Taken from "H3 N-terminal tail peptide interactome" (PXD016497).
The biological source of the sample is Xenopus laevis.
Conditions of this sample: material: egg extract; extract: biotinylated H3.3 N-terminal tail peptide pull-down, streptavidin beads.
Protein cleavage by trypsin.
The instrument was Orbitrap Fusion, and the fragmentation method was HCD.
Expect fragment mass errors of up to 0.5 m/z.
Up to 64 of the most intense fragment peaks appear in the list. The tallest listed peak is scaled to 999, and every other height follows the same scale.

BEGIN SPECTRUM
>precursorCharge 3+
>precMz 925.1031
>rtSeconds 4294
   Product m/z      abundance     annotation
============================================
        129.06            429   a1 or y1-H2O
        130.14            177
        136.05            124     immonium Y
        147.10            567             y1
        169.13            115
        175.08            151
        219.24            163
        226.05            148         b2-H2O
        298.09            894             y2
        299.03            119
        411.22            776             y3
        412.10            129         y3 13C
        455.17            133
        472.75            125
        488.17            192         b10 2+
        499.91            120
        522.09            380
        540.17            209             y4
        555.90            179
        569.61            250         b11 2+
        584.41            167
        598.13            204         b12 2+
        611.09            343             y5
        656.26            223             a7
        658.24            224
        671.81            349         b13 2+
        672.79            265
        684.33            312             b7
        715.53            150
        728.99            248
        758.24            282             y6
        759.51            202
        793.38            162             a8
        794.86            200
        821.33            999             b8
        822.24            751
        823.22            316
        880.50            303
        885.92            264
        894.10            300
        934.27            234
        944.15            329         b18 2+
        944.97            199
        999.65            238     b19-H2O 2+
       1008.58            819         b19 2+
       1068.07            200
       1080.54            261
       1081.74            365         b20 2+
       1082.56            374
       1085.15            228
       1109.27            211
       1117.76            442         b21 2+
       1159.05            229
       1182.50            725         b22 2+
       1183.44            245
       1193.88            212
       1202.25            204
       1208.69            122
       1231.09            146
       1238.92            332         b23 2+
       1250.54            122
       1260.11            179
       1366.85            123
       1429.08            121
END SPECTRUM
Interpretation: RSGAQAIHPGYGFLSENTEFAELC[Trioxidation]K (fairly high)
Chemical formula: C120H181N33O41S
Error: +2.2 ppm
Cleavages seen: 13 of 24
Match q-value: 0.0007
Observed mass: 2772.287 Da